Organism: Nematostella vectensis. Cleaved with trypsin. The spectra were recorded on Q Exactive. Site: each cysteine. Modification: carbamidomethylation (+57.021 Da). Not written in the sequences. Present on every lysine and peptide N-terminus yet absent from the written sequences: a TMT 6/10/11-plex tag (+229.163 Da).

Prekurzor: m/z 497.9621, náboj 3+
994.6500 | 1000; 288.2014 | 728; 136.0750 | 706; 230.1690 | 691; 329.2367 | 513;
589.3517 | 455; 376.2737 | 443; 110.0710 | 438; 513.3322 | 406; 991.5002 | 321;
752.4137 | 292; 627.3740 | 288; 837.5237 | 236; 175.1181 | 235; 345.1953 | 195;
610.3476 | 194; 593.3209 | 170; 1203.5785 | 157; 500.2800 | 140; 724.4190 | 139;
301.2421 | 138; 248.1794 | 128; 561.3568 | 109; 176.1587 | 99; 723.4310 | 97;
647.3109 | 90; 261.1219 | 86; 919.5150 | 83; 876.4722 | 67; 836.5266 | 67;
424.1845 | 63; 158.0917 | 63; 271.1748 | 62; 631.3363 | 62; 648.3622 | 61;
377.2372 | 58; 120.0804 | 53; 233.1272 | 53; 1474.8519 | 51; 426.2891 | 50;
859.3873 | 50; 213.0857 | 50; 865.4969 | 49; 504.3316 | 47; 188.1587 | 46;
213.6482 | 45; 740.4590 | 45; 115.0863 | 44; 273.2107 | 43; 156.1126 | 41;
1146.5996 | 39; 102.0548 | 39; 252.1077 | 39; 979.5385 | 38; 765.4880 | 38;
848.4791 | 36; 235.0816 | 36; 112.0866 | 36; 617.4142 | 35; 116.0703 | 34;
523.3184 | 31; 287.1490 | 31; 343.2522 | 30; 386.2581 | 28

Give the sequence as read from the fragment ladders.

The 3+ precursor at m/z 497.9621 corresponds to a neutral mass of 1490.864 Da.

y series read C-terminus first; origin at water plus a proton (19.018):
y1 376.2737: +357.2559 = K(+229.16)
y2 513.3322: +137.0585 = H
y3 627.3740: +114.0418 = N
y4 740.4590: +113.0850 = L/I
Between the last y ion and the whole peptide (MH+): 751.41 = an unassigned stretch

b series | from N-terminus | start H+ (1.007):
b1 329.2367: +328.2294 = V with the terminal +229.16
b2 426.2891: +97.0524 = P
b3 589.3517: +163.0626 = Y
b4 752.4137: +163.0620 = Y
b5 865.4969: +113.0832 = L/I
b6 979.5385: +114.0416 = N
Taking water and the last b ion from MH+ leaves 494.32 = possibly H + K(+229.16)

Record: peptide VPYYINHK, matched; mass 1490.865 Da, calculated. The masses do not tell L from I, so that choice is not read from the ladders.

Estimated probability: 99%
What each peak is:
136.0750	imm Y
230.1690	tag ion
329.2367	b1
589.3517	b3
376.2737	y1
110.0710	imm H
513.3322	y2
752.4137	b4
627.3740	y3
610.3476	y3-NH3
724.4190	a4
301.2421	a1
561.3568	a3
723.4310	y4-NH3
261.1219	PY internal
424.1845	PYY internal
233.1272	PY-CO internal
426.2891	b2
865.4969	b5
740.4590	y4
1146.5996	y7-NH3
252.1077	NH internal
979.5385	b6